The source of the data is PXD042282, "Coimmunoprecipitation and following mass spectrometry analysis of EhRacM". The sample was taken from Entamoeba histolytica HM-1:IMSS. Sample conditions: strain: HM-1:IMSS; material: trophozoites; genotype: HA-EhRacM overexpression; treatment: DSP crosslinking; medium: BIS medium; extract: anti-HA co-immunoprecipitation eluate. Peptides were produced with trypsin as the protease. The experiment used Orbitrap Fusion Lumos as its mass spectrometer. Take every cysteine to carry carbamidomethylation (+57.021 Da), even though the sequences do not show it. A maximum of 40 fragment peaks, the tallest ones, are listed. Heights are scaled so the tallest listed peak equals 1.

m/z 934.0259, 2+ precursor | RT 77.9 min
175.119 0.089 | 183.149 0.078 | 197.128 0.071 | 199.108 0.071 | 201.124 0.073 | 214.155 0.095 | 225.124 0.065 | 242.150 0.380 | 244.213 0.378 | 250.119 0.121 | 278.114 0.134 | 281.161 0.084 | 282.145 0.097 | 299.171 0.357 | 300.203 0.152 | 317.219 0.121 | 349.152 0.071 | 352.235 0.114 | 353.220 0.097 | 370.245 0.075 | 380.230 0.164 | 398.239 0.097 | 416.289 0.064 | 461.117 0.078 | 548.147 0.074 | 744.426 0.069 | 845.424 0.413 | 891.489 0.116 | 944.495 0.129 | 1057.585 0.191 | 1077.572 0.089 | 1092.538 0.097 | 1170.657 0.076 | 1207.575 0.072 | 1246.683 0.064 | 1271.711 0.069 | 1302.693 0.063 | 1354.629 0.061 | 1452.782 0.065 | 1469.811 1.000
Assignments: 175.119 is y(1), 197.128 is internal-VP, 199.108 is internal-PT, 214.155 is a(2), 225.124 is b(2)-NH3, 242.150 is b(2), 281.161 is b(3)-H2O, 282.145 is b(3)-NH3, 299.171 is b(3), 370.245 is a(4), 380.230 is b(4)-H2O, 398.239 is b(4), 845.424 is y(7), 944.495 is y(8), 1057.585 is y(9), 1170.657 is y(10), 1271.711 is y(11), 1452.782 is y(13)-NH3, 1469.811 is y(13)
Peptide matches:
- QLGVPTTIIVPNFTNPR, almost certain
Modifications: none; Cleavages seen: 9 of 16; Protein: Threonine dehydratase, putative (EHI_049910, C4LUI9); Location: 119-135; Organism: Entamoeba histolytica; Stretches of unproven order: Q1-L2, P5-T6, P11-P16